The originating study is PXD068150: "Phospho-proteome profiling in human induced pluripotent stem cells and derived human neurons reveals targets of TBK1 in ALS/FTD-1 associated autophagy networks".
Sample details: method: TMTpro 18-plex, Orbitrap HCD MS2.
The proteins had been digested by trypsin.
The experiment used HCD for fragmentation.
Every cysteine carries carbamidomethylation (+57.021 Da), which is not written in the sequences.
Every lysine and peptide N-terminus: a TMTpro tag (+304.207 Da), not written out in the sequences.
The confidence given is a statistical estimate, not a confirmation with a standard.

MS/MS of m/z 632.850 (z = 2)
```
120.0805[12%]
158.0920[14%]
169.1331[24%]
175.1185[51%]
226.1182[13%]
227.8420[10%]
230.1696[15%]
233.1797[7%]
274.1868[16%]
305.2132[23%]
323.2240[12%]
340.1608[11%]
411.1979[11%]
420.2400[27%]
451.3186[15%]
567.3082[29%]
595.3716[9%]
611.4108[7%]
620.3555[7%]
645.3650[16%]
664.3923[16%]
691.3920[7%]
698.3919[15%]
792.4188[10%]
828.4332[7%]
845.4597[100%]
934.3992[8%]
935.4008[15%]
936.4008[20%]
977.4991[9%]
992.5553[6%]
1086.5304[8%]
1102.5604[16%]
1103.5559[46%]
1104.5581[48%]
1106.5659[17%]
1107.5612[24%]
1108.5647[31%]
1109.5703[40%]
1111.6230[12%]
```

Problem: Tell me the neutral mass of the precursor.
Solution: The m/z less the proton mass (1.00728), all multiplied by 2, is 1263.685 Da.

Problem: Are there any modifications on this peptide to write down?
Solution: Nope.

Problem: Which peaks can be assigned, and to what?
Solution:
m/z 175.1185: y1
m/z 698.3919: y6
m/z 845.4597: y7
m/z 420.2400: b1
m/z 567.3082: b2
m/z 792.4188: b4
m/z 977.4991: b6
m/z 158.0920: y1-NH3
m/z 828.4332: y7-NH3
m/z 340.1608: internal PQN
m/z 411.1979: internal PQNA
m/z 120.0805: imm. F
m/z 305.2132: whole tag

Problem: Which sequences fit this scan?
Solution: DFPQNAIR
Reliability: 0.99
Competing matches: none close

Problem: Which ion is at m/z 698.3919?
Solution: m/z 698.3919 represents y6, namely the last 6 residues (PQNAIR), charge 1+.

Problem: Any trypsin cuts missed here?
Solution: No, none.

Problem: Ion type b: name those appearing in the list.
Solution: b1, b2, b4 and b6.

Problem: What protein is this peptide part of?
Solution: Thioredoxin-related transmembrane protein 1 (TMX1, Q9H3N1), residues 260 to 267.